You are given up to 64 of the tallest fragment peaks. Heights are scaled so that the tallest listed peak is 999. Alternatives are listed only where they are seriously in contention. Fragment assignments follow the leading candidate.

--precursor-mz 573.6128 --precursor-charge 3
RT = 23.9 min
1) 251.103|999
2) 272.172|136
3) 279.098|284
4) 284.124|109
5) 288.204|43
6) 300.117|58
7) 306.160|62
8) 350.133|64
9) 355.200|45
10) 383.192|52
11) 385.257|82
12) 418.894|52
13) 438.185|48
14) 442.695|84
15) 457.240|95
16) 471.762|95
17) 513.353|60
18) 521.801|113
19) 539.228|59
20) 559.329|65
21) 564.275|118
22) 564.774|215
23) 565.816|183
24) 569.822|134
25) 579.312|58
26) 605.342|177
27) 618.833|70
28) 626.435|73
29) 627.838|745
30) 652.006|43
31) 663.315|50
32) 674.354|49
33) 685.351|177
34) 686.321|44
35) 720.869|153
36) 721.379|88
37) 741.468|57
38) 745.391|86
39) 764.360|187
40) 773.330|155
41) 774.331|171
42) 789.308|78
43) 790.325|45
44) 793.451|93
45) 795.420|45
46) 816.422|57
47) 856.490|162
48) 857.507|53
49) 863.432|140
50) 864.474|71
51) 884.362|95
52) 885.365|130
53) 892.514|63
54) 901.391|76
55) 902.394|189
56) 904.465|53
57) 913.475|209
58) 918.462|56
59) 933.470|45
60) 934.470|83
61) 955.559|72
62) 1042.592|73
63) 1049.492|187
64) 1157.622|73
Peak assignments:
272.172  y(2) +PR
385.257  y(3) +L
513.353  y(4) +K
626.435  y(5) +I
741.468  y(6) +D
856.490  y(7) +D
955.559  y(8) +V
1042.592  y(9) +S
521.801  y(9)^2+
1157.622  y(10) +D
579.312  y(10)^2+
627.838  y(11)^2+ +P
685.351  y(12)^2+ +D
457.240  y(12)^3+
720.869  y(13)^2+ +A
279.098  b(2) +DY
350.133  b(3) +A
618.833  y(11)-18^2+
251.103  a(2)
284.124  ADP internal
300.117  PDS internal
ID: DYADPDSVDDIKLPR
Reliability: very high
PTMs: none
Chemical formula: C74H115N19O28
Monoisotopic mass: 1717.8159 Da
Precursor mass error: +0.4 ppm
Cleavages seen: 12 of 14
Order not fixed by the main ion series: D1-Y2, P14-R15

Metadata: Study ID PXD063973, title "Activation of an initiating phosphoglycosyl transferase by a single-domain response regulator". Sample species: Myxococcus xanthus DK 1622. Sample conditions: strain: DK1622 background; material: cells. Proteolysis was carried out with trypsin. MS2 spectra: HCD, acquired on Orbitrap Exploris 480.